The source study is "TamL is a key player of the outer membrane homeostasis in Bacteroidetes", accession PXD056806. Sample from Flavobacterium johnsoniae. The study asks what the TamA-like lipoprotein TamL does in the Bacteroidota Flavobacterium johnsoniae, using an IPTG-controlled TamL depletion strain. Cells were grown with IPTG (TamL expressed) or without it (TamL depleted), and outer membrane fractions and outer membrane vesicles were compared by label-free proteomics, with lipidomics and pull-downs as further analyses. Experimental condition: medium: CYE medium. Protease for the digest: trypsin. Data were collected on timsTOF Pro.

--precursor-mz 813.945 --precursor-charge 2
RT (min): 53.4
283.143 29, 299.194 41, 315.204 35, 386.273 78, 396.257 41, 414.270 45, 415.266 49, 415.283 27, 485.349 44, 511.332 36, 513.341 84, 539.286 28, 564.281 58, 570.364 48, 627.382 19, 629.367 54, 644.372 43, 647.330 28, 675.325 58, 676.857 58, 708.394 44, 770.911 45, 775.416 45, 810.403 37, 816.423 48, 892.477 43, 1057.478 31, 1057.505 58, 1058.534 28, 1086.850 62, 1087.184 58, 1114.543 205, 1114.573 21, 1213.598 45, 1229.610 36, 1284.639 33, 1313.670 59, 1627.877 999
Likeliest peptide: SKVVVGGEYGDLYIK
Chance of being right: 0.90
Mods: none; Share of listed intensity explained: 24%; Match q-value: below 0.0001; Protein: SusC-like TonB-dependent receptor (Fjoh_2043, A5FI95); Neutral mass: 1625.875 Da
Annotation:
315.20 b3+
396.26 b4-H2O+
414.27 b4+
485.35 a5+
513.34 b5+
570.36 b6+
627.38 b7+
708.39 y6+
1057.51 y9+
1114.54 y10+
1213.60 y11+